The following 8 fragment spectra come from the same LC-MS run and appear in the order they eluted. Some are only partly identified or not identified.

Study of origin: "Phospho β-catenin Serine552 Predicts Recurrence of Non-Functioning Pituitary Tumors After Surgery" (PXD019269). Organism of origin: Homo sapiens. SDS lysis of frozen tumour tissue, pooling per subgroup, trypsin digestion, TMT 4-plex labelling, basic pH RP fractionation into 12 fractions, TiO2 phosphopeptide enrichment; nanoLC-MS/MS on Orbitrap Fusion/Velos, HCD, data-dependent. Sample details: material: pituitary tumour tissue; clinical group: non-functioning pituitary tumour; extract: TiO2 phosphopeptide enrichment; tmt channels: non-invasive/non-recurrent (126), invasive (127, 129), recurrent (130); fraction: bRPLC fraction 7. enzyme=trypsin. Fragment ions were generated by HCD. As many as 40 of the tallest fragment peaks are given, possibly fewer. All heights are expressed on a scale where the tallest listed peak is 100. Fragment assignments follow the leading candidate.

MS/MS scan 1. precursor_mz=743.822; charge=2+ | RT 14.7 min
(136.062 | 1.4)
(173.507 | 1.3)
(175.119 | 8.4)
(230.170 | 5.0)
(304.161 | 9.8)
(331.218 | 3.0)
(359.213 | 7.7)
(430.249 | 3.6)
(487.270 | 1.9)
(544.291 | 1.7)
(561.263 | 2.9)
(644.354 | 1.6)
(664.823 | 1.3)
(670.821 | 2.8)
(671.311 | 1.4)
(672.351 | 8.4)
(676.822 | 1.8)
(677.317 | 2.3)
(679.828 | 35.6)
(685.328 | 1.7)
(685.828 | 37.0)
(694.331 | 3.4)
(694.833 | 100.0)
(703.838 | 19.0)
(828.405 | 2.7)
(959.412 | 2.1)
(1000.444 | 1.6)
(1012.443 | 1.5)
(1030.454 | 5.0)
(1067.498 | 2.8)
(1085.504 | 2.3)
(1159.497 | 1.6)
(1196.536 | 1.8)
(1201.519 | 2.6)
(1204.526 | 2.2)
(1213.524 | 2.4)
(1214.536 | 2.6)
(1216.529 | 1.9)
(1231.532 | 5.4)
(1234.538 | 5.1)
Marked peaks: y_1 = 175.119, y_2 = 304.161, y_4 = 561.263, b_1 = 359.213, b_2 = 430.249, b_3 = 487.270, b_4 = 544.291, b_5 = 672.351, y_9-H3PO4 = 959.412, y_10-H3PO4 = 1030.454, b_7-H3PO4 = 828.405, b_9-H3PO4 = 1085.504, a_1 = 331.218, a_5 = 644.354, precursor-H3PO4^2 = 694.833, cleaved tag = 230.170
What it could be:
#1 (tmt)-EAGGQSS(ph)QEER | 55%
#2 (tmt)-EAGGQS(ph)SQEER | 45%

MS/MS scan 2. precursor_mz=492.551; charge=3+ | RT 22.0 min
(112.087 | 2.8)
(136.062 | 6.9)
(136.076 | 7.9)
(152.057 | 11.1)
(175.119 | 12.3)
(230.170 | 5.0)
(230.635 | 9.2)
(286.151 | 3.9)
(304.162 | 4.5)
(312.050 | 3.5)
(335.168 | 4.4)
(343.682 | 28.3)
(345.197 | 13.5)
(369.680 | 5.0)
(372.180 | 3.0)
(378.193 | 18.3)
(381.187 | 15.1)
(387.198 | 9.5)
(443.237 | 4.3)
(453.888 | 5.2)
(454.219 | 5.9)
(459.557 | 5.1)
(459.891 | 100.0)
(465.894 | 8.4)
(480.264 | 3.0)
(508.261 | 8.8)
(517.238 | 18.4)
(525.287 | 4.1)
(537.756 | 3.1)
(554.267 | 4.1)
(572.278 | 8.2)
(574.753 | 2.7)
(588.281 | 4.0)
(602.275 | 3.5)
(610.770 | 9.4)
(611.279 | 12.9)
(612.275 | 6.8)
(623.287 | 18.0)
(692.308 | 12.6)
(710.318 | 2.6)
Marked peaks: y_1 = 175.119, y_2 = 304.162, y_3^2 = 230.635, y_5^2 = 343.682, b_1 = 345.197, b_2 = 508.261, b_3 = 623.287, y_2-H2O = 286.151, y_3-NH3 = 443.237, y_4-NH3 = 572.278, y_5-NH3^2 = 335.168, y_6-H3PO4^2 = 378.193, y_8-H3PO4^2 = 517.238, b_4-H3PO4 = 692.308, b_7-H3PO4^2 = 537.756, b_8-H3PO4^2 = 602.275, a_2 = 480.264, precursor-H3PO4^3 = 459.891, imm. R-NH3 = 112.087, imm. Y = 136.076, cleaved tag = 230.170
What it could be:
#1 (tmt)-DYDS(ph)PERER | 99%

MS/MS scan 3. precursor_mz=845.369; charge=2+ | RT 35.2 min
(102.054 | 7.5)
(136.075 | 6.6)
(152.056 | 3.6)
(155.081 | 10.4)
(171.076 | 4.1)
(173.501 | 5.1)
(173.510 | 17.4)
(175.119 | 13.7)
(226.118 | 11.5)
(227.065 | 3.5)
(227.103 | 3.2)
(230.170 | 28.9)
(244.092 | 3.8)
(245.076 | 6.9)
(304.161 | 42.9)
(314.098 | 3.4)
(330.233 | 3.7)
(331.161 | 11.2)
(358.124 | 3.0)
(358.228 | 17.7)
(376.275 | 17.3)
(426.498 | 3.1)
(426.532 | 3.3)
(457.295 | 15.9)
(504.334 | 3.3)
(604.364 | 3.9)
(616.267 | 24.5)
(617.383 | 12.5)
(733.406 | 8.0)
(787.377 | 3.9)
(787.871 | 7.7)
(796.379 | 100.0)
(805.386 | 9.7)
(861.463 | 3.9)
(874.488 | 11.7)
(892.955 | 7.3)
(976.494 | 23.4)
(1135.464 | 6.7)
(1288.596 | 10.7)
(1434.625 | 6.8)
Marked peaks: y_1 = 175.119, y_2 = 304.161, b_1 = 358.228, b_2 = 457.295, b_3 = 604.364, b_4 = 733.406, b_5 = 861.463, b_6 = 976.494, y_6-H3PO4 = 616.267, y_10-H3PO4 = 1135.464, b_10-H3PO4 = 1288.596, a_1 = 330.233, precursor-H3PO4^2 = 796.379, int DE-H2O = 227.065, int QD = 244.092, int DE = 245.076, imm. E = 102.054, cleaved tag = 230.170
What it could be:
#1 (tmt)-QVFEQDAS(ph)GDER | 99%

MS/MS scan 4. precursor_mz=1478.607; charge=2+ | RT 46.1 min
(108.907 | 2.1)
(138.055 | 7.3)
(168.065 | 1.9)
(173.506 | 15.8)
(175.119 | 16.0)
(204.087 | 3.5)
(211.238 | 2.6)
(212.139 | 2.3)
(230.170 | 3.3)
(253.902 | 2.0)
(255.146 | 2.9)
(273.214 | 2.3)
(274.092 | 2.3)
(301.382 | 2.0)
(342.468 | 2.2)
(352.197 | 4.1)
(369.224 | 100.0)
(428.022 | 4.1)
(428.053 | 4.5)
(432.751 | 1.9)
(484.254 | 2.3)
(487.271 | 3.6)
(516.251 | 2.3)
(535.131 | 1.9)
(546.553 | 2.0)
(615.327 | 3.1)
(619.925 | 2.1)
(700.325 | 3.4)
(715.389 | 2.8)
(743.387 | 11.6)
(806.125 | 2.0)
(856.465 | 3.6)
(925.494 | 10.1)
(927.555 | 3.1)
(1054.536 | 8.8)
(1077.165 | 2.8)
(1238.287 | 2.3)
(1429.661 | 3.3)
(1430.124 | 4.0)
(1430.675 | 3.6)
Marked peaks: y_1 = 175.119, y_3 = 369.224, y_4 = 484.254, y_6 = 700.325, b_3 = 487.271, b_4 = 615.327, b_5 = 743.387, b_6 = 856.465, y_2-NH3 = 255.146, y_3-NH3 = 352.197, b_7-H3PO4 = 925.494, b_8-H3PO4 = 1054.536, a_1 = 273.214, a_5 = 715.389, cleaved tag = 230.170
What it could be:
#1 (tmt)-AGEQQLS(ph)EPEDMEMEAGDTDDPPR | 90%

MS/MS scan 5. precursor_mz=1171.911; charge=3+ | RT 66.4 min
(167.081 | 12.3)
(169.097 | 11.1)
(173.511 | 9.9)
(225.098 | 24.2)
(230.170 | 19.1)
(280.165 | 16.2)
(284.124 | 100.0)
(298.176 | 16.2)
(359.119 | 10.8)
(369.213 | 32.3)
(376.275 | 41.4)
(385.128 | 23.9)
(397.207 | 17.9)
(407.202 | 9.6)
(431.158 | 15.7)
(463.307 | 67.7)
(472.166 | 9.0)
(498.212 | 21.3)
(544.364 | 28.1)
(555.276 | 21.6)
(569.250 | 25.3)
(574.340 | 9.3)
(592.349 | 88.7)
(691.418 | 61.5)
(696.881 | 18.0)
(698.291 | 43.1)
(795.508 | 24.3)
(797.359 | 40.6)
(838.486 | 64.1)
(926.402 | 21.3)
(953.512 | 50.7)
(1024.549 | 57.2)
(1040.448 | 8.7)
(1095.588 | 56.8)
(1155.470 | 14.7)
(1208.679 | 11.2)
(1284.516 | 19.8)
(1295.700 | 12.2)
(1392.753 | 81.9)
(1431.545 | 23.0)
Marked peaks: y_7 = 795.508, cleaved tag = 230.170
What it could be:
#1 (tmt)-AEGIEGET(ph)LTASPQAPGSPEDSEGVPLISLPR | 25%
#2 (tmt)-AEGIEGETLTAS(ph)PQAPGSPEDSEGVPLISLPR | 15%
#3 (tmt)-AEGIEGETLTASPQAPGSPEDS(ph)EGVPLISLPR | 10%
#4 (tmt)-AEGIEGETLTASPQAPGS(ph)PEDSEGVPLISLPR | 5%

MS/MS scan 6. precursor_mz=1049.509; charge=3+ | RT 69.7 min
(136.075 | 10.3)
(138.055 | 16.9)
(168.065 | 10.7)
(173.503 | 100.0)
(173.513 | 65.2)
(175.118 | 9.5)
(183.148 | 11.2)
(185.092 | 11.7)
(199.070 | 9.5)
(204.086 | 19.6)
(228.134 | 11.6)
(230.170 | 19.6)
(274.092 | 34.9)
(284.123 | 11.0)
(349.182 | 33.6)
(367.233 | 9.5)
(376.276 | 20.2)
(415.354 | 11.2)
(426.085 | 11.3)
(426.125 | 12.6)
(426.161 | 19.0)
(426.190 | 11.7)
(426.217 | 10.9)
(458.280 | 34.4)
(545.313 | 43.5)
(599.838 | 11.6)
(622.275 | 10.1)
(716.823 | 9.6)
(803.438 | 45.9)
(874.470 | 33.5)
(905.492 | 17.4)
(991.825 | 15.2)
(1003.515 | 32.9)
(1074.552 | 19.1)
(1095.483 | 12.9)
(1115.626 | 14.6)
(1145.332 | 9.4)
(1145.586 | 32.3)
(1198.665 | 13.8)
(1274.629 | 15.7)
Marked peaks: y_1 = 175.118, y_3 = 349.182, y_8 = 803.438, y_9 = 874.470, y_10 = 1003.515, y_11 = 1074.552, y_12 = 1145.586, y_13 = 1274.629, b_2 = 458.280, b_3 = 545.313, b_7-H3PO4 = 905.492, b_9-H3PO4 = 1115.626, cleaved tag = 230.170
What it could be:
#1 (tmt)-LDSPPPS(ph)PITEASEAAEAAEAGNLAVSSR | 90%

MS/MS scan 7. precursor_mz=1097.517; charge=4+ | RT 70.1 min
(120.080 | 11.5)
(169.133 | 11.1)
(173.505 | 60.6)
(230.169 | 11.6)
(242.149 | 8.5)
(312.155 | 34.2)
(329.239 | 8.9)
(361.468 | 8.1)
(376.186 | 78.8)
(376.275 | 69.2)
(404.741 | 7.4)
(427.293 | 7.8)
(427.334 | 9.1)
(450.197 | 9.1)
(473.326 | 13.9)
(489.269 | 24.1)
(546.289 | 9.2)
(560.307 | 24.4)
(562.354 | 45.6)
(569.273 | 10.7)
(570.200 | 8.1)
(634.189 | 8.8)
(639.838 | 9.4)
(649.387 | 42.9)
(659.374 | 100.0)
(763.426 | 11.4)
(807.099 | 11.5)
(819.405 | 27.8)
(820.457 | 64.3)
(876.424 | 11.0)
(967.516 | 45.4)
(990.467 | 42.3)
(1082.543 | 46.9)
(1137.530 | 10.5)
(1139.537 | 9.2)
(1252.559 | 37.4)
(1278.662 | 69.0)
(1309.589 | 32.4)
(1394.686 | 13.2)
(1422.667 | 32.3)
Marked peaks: y_1 = 376.275, y_2 = 562.354, y_3 = 649.387, y_4 = 763.426, y_5 = 820.457, y_6 = 967.516, y_7 = 1082.543, y_9 = 1278.662, y_9^2 = 639.838, b_1 = 329.239, b_2 = 489.269, b_3 = 546.289, b_4 = 659.374, b_5 = 819.405, b_6 = 876.424, b_7 = 990.467, b_8 = 1137.530, b_9 = 1252.559, b_10 = 1309.589, b_11 = 1422.667, int IQ = 242.149, int DPV = 312.155, imm. F = 120.080, cleaved tag = 230.169
What it could be:
#1 (tmt)-VC(cam)GLC(cam)GNFDGIQNNDLTSSNLQVEEDPVDFGNSWK(tmt) | 99%

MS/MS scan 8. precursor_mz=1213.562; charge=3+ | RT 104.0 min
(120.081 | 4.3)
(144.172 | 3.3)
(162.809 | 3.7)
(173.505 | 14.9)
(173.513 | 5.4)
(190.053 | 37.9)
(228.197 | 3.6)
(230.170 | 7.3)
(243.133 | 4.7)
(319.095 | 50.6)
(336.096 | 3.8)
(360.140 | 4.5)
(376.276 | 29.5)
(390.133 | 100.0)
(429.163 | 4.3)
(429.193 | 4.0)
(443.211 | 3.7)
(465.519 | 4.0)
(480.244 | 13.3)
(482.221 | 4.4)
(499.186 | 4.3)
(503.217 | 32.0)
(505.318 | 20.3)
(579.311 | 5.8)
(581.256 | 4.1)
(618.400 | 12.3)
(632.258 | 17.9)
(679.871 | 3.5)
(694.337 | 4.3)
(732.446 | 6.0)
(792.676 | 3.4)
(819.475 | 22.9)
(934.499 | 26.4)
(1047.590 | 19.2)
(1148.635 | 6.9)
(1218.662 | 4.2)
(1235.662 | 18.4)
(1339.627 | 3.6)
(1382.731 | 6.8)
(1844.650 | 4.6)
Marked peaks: y_1 = 376.276, y_2 = 505.318, y_3 = 618.400, y_4 = 732.446, y_5 = 819.475, y_6 = 934.499, y_7 = 1047.590, y_8 = 1148.635, y_9 = 1235.662, y_10 = 1382.731, b_1 = 190.053, b_2 = 319.095, b_3 = 390.133, b_4 = 503.217, b_5 = 632.258, int LE = 243.133, int S(ph)PA = 336.096, int TEE = 360.140, int EALE = 443.211, imm. F = 120.081, cleaved tag = 230.170
What it could be:
#1 (ac)-M(ox)EALEVDDIS(ph)PALEVTEEFFSTLDSNLEK(tmt) | 90%
#2 (ac)-M(ox)EALEVDDISPALEVT(ph)EEFFSTLDSNLEK(tmt) | 10%